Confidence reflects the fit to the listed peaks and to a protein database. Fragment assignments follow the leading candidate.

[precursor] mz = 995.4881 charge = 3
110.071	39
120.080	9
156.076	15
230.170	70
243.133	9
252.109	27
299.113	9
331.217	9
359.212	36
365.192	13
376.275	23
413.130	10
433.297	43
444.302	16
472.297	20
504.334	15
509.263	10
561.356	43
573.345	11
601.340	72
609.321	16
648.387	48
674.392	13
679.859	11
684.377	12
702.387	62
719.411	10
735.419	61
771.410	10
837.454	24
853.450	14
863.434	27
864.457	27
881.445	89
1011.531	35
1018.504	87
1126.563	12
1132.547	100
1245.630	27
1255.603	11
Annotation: no ion series assigned
Interpretation: unidentified

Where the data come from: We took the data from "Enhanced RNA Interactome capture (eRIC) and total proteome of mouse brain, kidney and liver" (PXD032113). Species of origin: Mus musculus. Recorded for this sample: strain: C57BL/6J; genotype: wild type. Cleaved with trypsin. These spectra were measured on Orbitrap Fusion Lumos.